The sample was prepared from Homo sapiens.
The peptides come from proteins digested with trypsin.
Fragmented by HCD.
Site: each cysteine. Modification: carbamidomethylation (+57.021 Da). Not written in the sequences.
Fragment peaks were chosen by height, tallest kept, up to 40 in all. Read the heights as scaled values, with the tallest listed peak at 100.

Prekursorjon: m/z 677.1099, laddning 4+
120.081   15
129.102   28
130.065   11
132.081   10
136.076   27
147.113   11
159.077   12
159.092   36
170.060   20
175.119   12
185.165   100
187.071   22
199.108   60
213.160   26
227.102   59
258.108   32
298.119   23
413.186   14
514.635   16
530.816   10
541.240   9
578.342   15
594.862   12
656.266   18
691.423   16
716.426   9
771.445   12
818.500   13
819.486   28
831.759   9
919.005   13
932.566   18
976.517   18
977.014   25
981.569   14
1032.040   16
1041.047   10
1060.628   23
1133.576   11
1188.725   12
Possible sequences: {"IVPEWQDYDQEIKQLQIRFQK with an M+1 precursor": "fairly confident"}
PTMs: none; Chemical formula: C124H190N32O36; Calculated monoisotopic mass: 2703.4021 Da; Matched intensity: 77%; Backbone bonds with an ion: 11 of 20; Species: Homo sapiens
Labelled peaks: 120.08 is Imm-F, 129.10 is y1-H2O, 136.08 is Imm-Y, 147.11 is y1, 159.09 is Imm-W, 185.17 is a2, 199.11 is internal PE-CO, 213.16 is b2, 227.10 is internal PE, 258.11 is internal QE, 530.82 is y8++, 541.24 is internal PEWQ, 578.34 is y4, 594.86 is y9++, 656.27 is internal PEWQD, 691.42 is y5, 771.45 is y12-NH3++, 819.49 is y6, 919.01 is y14++, 932.57 is y7, 976.52 is y15++, 977.01 is y15++ isotope, 1032.04 is y16-NH3++, 1060.63 is y8, 1133.58 is y17++, 1188.73 is y9